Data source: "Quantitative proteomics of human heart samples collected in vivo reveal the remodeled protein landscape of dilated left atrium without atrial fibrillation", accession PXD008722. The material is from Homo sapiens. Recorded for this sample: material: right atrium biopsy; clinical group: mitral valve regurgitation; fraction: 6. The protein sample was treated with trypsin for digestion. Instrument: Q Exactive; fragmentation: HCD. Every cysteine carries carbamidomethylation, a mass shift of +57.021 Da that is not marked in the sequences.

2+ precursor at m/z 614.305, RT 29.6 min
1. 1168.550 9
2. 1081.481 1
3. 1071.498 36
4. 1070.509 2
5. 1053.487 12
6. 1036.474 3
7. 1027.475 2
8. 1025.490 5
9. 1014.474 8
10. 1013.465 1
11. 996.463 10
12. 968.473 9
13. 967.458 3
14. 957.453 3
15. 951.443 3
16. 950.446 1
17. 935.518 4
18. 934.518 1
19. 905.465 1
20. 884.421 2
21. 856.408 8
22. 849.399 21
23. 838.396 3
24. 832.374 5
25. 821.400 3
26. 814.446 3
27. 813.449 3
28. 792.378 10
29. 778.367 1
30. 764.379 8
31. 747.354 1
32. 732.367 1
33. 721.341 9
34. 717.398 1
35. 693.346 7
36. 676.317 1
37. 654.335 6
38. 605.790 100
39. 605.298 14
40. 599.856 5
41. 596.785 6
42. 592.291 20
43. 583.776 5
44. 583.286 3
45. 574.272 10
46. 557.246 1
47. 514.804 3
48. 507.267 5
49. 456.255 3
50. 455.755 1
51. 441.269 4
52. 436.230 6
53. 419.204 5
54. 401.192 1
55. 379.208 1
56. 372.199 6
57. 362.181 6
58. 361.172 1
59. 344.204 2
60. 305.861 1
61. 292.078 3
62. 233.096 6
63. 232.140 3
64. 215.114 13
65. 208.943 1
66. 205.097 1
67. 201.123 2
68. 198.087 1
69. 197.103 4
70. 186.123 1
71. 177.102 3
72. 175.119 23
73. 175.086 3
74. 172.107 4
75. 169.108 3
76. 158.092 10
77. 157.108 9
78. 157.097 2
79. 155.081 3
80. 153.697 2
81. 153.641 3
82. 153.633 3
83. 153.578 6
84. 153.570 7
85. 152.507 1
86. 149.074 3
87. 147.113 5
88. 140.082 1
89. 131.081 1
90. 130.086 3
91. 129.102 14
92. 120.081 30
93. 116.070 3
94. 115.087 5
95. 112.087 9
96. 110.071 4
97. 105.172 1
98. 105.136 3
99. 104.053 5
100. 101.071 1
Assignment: RGGTW(ox)FAGFGR
Est. probability: 90%
Not ruled out: none
Elemental formula: C56H78N18O14 | Explained intensity: 67% | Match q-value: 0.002 | From protein: NADH dehydrogenase [ubiquinone] flavoprotein 1, mitochondrial (NDUFV1, P49821) | Location: 257-267 | Species: Homo sapiens | Precursor neutral mass: 1226.595 Da | Order not shown by the fragments: none
Fragment assignments: 112.09: imm. R-17, 120.08: imm. F, 157.11: y1-18, 158.09: y1-17, 175.12: y1, 177.10: int. GF-28, 197.10: b2-17, 205.10: int. GF, 215.11: y2-17, 232.14: y2, 344.20: a4, 361.17: b6^2+, 362.18: y3-17, 372.20: b4, 379.21: y3, 419.20: y4-17, 436.23: y4, 507.27: y5, 557.25: b5-17, 574.27: b5, 605.30: prec-18^2+, 605.79: prec-17^2+, 654.34: y6, 693.35: a6, 721.34: b6, 764.38: a7, 792.38: b7, 821.40: a8, 832.37: b8-17, 849.40: b8, 856.41: y7, 957.45: y8, 968.47: a9, 996.46: b9, 1014.47: y9, 1025.49: a10, 1053.49: b10, 1071.50: y10